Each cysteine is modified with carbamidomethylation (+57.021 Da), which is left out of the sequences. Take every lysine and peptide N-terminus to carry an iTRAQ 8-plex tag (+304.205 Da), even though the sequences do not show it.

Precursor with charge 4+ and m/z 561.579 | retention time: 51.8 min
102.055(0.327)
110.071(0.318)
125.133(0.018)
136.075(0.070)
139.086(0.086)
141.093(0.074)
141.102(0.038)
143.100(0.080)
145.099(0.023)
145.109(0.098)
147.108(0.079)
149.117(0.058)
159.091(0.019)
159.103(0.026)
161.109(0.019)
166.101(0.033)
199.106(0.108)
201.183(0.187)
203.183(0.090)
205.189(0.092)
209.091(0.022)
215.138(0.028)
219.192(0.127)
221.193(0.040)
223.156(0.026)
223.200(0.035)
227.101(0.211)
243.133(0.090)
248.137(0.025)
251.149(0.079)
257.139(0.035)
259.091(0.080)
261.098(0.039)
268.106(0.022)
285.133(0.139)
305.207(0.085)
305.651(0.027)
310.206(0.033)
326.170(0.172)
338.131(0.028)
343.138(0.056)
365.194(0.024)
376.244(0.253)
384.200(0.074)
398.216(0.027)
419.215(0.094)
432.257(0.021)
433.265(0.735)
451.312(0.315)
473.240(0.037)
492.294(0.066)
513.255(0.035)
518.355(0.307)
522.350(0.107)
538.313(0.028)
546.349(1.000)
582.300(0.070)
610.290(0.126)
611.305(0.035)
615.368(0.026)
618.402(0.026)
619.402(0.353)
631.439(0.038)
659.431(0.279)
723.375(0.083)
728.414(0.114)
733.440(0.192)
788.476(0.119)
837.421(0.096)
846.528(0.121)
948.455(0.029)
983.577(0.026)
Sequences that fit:
  AGLLEPEVFHLNPAK | 99%
Modified residues: only the fixed ones
Formula: C90[13C]14H167N25[15N]2O27
Calculated monoisotopic mass: 2242.2935 Da
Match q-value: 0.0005
Protein match: Carnitine O-palmitoyltransferase 2, mitochondrial (A0A192ABE1)
Residues: 179-193
Protein's organism: Ctenopharyngodon idella
Measured neutral mass: 2242.287 Da
Matched peaks: 451.31 [y1], 522.35 [y2], 619.40 [y3], 310.21 [y3++], 733.44 [y4], 846.53 [y5], 983.58 [y6], 492.29 [y6++], 615.37 [y8++], 728.41 [y10++], 376.24 [b1], 433.27 [b2], 546.35 [b3], 659.43 [b4], 788.48 [b5], 518.36 [a3], 631.44 [a4], 199.11 [int. EP-CO], 209.09 [int. EP-H2O], 215.14 [int. LE-CO], 227.10 [int. EP], 243.13 [int. LE], 251.15 [int. HL], 257.14 [int. FH-CO], 285.13 [int. FH], 384.20 [int. VFH], 398.22 [int. FHL], 610.29 [int. PEVFH], 723.38 [int. PEVFHL], 102.06 [imm E], 110.07 [imm H], 305.21 [whole tag]

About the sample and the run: The peptides come from proteins digested with trypsin. Instrument used: Q Exactive.